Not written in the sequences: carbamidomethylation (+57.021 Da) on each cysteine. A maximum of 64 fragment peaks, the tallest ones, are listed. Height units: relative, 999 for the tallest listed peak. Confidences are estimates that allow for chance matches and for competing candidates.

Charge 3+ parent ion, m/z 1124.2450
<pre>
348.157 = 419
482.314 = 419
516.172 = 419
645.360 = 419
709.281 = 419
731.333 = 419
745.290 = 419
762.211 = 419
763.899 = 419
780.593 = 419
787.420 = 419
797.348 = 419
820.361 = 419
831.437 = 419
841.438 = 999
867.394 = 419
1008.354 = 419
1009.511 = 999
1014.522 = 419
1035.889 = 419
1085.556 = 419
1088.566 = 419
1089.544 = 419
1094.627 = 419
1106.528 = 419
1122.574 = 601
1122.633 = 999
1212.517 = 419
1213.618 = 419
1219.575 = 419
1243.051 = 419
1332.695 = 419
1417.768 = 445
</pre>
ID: RPVSGGGTEPAIPIIFSNNDFLWAADYPLPR (0.60); alternatively something unlisted (0.40)
Annotated peaks: y4 (482.314); y5 (645.360); y7 (831.437); b11 (1009.511); b21^2 (1085.556); y9 (1088.566); b12 (1122.574)

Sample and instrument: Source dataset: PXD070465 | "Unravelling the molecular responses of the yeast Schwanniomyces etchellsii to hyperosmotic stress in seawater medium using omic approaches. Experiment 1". The sample: organism: Schwanniomyces etchellsii; strain: CECT 11406; material: yeast cells. Proteins were digested with trypsin. Instrument | TripleTOF 6600+.